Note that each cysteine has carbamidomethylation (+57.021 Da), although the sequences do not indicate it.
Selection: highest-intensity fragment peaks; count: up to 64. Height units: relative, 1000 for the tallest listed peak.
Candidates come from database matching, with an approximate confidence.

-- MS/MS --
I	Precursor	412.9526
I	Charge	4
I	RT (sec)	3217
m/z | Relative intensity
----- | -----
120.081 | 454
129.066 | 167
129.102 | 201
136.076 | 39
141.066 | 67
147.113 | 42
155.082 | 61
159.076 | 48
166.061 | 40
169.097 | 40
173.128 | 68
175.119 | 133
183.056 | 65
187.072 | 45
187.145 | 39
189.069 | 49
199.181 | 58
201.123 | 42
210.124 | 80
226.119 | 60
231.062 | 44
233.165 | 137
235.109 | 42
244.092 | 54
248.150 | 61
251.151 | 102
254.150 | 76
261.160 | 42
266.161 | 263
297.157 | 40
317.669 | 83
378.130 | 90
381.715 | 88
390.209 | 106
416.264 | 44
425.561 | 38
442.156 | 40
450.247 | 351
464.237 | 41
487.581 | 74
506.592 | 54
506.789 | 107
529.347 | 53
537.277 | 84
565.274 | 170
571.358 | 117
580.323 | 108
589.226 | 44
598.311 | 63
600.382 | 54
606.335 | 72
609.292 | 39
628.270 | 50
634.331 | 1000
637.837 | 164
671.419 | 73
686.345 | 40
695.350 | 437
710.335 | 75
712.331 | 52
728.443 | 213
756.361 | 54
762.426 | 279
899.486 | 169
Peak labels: 175.12 -> y1 +R | 390.21 -> y3 +SQ | 537.28 -> y4 +F | 634.33 -> y5 +P | 317.67 -> y5^2+ | 762.43 -> y6 +K | 381.72 -> y6^2+ | 899.49 -> y7 +H | 450.25 -> y7^2+ | 506.79 -> y8^2+ +I | 580.32 -> y9^2+ +F | 637.84 -> y10^2+ +D | 425.56 -> y10^3+ | 695.35 -> y11^2+ +D | 487.58 -> y12^3+ +A | 506.59 -> y13^3+ +G | 189.07 -> b2 +MG | 686.35 -> y11-18^2+ | 129.07 -> internal GA | 159.08 -> internal AD-28 | 187.07 -> internal AD | 231.06 -> internal DD | 233.17 -> internal FI-28 | 235.11 -> internal FS | 244.09 -> internal GAD | 251.15 -> internal IH | 261.16 -> internal FI | 266.16 -> internal HK | 378.13 -> internal DDF | 120.08 -> imm F
Matches:
* MGADDFIHKPFSQR (prob. 0.99)
PTMs: none; Elemental formula: C73H109N21O21S; Calculated monoisotopic mass: 1647.7828 Da; Intensity explained: 68%; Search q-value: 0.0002

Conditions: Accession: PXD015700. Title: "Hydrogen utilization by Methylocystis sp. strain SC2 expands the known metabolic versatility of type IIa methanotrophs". Source species: Methylocystis hydrogenophila. Conditions of this sample: strain: SC2; material: cells. Proteins were subjected to digestion with trypsin. Analysis was carried out on Q Exactive.